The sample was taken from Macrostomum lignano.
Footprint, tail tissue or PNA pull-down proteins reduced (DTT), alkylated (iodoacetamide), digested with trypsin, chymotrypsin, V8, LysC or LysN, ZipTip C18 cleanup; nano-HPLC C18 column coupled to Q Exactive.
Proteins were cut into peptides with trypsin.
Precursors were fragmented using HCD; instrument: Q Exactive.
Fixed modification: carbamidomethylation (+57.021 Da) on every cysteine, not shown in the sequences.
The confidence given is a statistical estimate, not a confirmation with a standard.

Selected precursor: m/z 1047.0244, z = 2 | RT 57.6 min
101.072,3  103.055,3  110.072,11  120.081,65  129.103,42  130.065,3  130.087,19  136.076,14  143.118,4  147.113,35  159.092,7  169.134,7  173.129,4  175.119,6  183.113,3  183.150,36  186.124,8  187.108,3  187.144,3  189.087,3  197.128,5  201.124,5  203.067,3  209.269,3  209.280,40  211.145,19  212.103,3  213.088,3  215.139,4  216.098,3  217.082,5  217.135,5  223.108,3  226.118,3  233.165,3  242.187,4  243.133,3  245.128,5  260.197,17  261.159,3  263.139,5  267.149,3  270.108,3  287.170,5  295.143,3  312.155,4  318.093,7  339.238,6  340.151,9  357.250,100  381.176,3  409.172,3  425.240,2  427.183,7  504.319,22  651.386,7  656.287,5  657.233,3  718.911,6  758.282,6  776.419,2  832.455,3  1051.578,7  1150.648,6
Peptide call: (pyro)-QDLSDDTGKVDATLFFPLK
Conf.: firm
PTMs: cyclisation to pyroglutamate on the N-terminus | Molecular formula: C95H145N21O32 | Monoisotopic mass: 2092.0365 Da | Bonds covered: 12 of 18 | Observed mass: 2092.034 Da | Residues the ladder does not order: Q1-L3, G8-K9, D11-L14
What each peak is:
- 357.250: y3
- 120.081: imm. F
- 129.103: y1-H2O
- 183.150: int PL-CO
- 147.113: y1
- 504.319: y4
- 130.087: y1-NH3
- 211.145: int PL
- 260.197: y2
- 340.151: b3
- 186.124: int GK
- 651.386: y5
- 318.093: int SDD
- 427.183: b4
- 1051.578: y9
- 339.238: y3-H2O
- 1150.648: y10
- 758.282: b7
- 718.911: y13++
- 201.124: int LS
- 245.128: int FP
- 217.135: int FP-CO
- 197.128: int TL-H2O
- 656.287: b13-H2O++
- 287.170: int TGK
- 217.082: int DT
- 312.155: a3
- 215.139: int TL
- 173.129: int LS-CO
- 242.187: y2-H2O
- 101.072: imm. Q
- 409.172: b4-H2O
- 261.159: int LF
- 203.067: int SD
- 187.144: int TL-CO
- 657.233: b6
- 267.149: int FF-CO
- 189.087: int DT-CO
- 183.113: int LS-H2O
- 295.143: int FF
- 233.165: int LF-CO
- 776.419: y14++